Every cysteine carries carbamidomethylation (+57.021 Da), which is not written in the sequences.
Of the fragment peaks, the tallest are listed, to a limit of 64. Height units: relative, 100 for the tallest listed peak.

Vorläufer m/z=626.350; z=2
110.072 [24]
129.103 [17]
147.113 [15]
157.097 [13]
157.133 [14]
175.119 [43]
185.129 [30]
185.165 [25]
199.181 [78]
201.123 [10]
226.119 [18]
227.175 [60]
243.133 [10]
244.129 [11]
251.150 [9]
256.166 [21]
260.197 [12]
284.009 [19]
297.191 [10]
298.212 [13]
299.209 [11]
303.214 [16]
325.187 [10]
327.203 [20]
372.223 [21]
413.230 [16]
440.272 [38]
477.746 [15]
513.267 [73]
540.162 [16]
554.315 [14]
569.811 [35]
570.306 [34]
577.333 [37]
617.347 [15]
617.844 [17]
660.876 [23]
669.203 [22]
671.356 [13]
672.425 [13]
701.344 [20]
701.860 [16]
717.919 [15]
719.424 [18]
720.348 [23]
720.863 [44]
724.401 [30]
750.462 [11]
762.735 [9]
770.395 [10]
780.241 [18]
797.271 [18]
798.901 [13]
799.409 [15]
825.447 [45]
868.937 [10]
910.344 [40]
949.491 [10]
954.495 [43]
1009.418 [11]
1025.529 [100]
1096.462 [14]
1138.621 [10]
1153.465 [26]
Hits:
1. LLAETFHHKR	probable
PTMs: none | Theoretical neutral mass: 1250.6884 Da | Share of listed intensity explained: 51% | Protein match: tRNA (34-2'-O)-methyltransferase regulator WDR6 (WDR6, Q9NNW5) | Taxon: Homo sapiens | Observed mass: 1250.685 Da
Fragment annotation: 1025.529 [y8+]; 199.181 [a2+]; 513.267 [y8++]; 227.175 [b2+]; 825.447 [y6+]; 954.495 [y7+]; 175.119 [y1+]; 440.272 [y3+]; 577.333 [y4+]; 569.811 [y9++]; 185.129 [internal LA]; 724.401 [y5+]; 110.072 [imm H]; 617.844 [prec-NH3++]; 303.214 [y2+]; 413.230 [y6++]; 477.746 [y7++]; 617.347 [prec-H2O++]; 157.133 [internal LA-CO]; 298.212 [b3+]; 949.491 [b8+]; 1138.621 [y9+]

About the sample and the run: In terms of species, the sample is from Homo sapiens. Precursor fragmentation: HCD.